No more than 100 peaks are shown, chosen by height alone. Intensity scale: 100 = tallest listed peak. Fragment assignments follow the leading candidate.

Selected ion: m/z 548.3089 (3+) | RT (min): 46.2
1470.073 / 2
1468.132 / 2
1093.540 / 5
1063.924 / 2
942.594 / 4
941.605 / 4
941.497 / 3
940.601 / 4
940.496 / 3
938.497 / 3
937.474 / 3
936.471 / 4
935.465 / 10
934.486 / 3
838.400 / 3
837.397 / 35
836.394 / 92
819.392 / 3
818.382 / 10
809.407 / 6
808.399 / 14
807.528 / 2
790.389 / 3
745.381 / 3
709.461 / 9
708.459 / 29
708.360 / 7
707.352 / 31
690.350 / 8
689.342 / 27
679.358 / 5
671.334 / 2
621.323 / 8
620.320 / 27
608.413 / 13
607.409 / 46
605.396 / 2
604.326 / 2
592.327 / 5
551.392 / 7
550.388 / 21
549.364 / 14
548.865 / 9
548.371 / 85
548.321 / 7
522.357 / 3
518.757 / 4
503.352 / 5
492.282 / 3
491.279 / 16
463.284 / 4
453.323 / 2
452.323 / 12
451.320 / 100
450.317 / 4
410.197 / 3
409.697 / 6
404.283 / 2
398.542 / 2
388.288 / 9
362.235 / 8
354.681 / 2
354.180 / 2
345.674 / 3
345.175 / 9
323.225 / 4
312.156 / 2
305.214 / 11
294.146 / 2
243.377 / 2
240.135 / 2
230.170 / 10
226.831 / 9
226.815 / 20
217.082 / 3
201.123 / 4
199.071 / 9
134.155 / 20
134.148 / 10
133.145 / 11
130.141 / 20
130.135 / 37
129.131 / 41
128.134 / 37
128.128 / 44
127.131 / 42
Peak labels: reporter = 127.131 | reporter = 128.128 | reporter = 128.134 | reporter = 129.131 | reporter = 130.135 | reporter = 130.141 | reporter = 133.145 | reporter = 134.148 | reporter = 134.155 | internal ES-18 = 199.071 | internal VT = 201.123 | internal ES = 217.082 | intact tag = 305.214 | b1 = 362.235 | y1 = 451.320 | y1+i = 452.323 | y1+2i = 453.323 | a2 = 463.284 | b2 = 491.279 | b2+i = 492.282 | y2 = 550.388 | y2+i = 551.392 | a3 = 592.327 | y3 = 607.409 | y3+i = 608.413 | b3 = 620.320 | b3+i = 621.323 | a4 = 679.358 | b4-18 = 689.342 | b4-18+i = 690.350 | b4 = 707.352 | b4+i = 708.360 | y4 = 708.459 | y4+i = 709.461 | y5 = 807.528 | a5 = 808.399 | a5+i = 809.407 | b5-18 = 818.382 | b5-18+i = 819.392 | b5 = 836.394 | b5+i = 837.397 | b5+2i = 838.400 | b6 = 935.465 | b6+i = 936.471 | b6+2i = 937.474 | b8 = 1093.540
Suggested sequence: (+304.21)-GQ(+0.98)ESEVTGVK(+304.21) - 0.99
Precursor mass error: -1.3 ppm | Matched intensity: 77% | Neutral mass: 1641.905 Da | Stretches of unproven order: none

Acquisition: Protein digestion was performed with trypsin. The instrument in this experiment was Orbitrap Fusion Lumos.